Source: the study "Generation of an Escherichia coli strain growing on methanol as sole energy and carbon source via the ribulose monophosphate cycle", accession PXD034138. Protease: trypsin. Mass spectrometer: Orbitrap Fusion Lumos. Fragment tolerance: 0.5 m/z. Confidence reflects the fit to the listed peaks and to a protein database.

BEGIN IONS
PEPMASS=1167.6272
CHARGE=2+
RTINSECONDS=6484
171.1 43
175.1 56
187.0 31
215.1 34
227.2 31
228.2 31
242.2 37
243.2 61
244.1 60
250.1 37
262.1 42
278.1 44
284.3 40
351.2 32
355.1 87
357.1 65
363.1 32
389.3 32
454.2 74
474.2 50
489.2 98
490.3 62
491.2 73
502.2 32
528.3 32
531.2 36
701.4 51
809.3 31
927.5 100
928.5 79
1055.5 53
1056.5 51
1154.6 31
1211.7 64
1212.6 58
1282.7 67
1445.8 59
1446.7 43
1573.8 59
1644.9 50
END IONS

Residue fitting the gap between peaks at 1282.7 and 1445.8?
A difference of 163.1 is observed; it matches tyrosine (Y), residue mass 163.1.

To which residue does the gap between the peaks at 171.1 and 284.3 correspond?
A gap of 113.2 fits leucine or isoleucine (L/I), residue mass 113.1.

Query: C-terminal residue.
R, that is, arginine.

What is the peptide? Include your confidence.
AVIENYAQYAGVKPEQVLVSR (confidence 0.99)

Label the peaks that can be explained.
- y1, 175.1
- y2, 262.1
- y4, 474.2
- y6, 701.4
- y8, 927.5
- y9, 1055.5
- y10, 1154.6
- y11, 1211.7
- y12, 1282.7
- y13, 1445.8
- y14, 1573.8
- y15, 1644.9
- b2, 171.1
- b3, 284.3
- y11 isotope, 1212.6
- y13 isotope, 1446.7

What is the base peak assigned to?
What appears at m/z 927.5 is y8, namely the last 8 residues (PEQVLVSR), charge 1+.